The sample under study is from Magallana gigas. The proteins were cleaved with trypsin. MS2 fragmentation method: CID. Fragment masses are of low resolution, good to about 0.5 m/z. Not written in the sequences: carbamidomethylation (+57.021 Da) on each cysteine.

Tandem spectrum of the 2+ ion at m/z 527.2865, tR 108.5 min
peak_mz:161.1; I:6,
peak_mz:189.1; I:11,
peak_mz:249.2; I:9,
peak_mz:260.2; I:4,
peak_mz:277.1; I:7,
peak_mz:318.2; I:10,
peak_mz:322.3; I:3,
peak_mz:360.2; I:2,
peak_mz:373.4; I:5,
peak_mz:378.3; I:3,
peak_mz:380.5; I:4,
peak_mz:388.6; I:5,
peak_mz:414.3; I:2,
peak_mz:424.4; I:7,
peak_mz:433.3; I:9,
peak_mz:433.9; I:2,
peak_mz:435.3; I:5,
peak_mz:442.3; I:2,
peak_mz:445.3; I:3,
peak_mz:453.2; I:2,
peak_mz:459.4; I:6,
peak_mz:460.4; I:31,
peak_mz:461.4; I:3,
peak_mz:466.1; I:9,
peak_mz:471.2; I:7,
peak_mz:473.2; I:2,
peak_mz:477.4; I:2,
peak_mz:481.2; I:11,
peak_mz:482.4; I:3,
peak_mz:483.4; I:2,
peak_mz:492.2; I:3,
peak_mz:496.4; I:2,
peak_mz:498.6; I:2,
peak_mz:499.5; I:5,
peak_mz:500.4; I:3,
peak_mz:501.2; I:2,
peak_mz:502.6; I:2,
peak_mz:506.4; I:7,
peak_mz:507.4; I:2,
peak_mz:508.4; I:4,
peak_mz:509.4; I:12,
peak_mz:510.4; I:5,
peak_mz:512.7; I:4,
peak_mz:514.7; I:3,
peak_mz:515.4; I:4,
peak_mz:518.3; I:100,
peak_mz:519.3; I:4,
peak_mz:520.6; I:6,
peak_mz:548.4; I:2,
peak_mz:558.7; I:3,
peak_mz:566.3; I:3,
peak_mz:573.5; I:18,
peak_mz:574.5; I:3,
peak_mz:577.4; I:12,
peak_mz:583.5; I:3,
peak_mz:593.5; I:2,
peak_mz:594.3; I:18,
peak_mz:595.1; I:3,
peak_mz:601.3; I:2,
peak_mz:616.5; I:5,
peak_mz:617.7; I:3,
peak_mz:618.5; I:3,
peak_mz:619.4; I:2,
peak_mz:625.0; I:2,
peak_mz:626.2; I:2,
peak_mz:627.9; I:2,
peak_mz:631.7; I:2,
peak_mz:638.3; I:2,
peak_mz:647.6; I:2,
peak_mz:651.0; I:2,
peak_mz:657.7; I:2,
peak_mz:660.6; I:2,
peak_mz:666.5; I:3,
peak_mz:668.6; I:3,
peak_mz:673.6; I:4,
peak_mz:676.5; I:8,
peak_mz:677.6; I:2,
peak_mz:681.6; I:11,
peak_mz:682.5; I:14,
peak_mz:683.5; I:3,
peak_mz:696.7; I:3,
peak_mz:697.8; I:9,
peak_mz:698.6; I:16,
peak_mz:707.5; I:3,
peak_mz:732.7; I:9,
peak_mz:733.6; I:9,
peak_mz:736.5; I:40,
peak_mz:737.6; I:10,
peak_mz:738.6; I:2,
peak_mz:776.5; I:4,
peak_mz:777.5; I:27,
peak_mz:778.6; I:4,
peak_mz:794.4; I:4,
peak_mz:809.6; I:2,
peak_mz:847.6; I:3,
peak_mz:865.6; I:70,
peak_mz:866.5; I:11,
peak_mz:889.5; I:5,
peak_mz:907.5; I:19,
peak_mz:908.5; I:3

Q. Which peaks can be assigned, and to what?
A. 260.2 is y2 +LK, 373.4 is y3 +L, 460.4 is y4 +S, 573.5 is y5 +L, 736.5 is y6 +Y, 865.6 is y7 +E, 433.3 is y7++, 189.1 is b2 +GM, 318.2 is b3 +E, 481.2 is b4 +Y, 594.3 is b5 +L, 794.4 is b7 +SL, 907.5 is b8 +L, 442.3 is y4-H2O, 847.6 is y7-H2O, 776.5 is b7-H2O, 889.5 is b8-H2O, 161.1 is a2, 518.3 is prec-H2O++, 461.4 is y4 isotope, 482.4 is b4 isotope, 574.5 is y5 isotope, 595.1 is b5 isotope, 737.6 is y6 isotope, 866.5 is y7 isotope, 908.5 is b8 isotope

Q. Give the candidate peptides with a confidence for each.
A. GMEYLSLLK
Confidence: 99%

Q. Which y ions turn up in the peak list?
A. y2, y3, y4, y5, y6 and y7.

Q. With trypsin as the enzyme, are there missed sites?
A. Count: 0.

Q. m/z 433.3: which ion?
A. Identity of m/z 433.3: y7++ - the last 7 residues (EYLSLLK), charge 2+.